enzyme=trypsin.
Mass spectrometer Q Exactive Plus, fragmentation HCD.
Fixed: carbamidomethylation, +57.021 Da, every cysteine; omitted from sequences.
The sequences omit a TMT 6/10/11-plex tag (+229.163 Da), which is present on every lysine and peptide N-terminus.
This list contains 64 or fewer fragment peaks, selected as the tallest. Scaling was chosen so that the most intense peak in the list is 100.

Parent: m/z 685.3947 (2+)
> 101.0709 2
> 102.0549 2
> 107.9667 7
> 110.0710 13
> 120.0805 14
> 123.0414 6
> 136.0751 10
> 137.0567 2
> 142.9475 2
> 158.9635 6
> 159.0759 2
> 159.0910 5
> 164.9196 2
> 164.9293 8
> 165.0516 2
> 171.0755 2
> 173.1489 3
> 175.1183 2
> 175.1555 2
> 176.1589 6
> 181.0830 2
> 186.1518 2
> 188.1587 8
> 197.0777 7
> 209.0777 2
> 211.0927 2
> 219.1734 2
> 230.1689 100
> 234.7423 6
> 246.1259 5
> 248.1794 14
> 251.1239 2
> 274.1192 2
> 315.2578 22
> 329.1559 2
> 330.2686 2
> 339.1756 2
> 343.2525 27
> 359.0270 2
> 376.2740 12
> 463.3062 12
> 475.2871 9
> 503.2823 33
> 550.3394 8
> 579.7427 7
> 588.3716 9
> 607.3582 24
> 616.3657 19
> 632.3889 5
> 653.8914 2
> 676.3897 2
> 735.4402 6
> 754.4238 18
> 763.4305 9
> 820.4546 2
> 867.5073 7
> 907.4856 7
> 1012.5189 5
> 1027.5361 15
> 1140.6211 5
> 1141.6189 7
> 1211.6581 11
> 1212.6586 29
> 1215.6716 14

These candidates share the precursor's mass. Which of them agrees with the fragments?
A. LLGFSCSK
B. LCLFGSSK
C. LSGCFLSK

Choice B (LCLFGSSK). b and y ions that find a matching peak: 5 for A, 13 for B and 5 for C.

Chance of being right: 99%
Matched peaks: 376.2740 y1, 463.3062 y2, 550.3394 y3, 607.3582 y4, 754.4238 y5, 867.5073 y6, 1027.5361 y7, 343.2525 b1, 503.2823 b2, 616.3657 b3, 763.4305 b4, 820.4546 b5, 907.4856 b6, 315.2578 a1, 475.2871 a2, 588.3716 a3, 735.4402 a4, 676.3897 prec-H2O++, 246.1259 internal CL-CO, 274.1192 internal CL, 120.0805 imm F, 230.1689 cleaved tag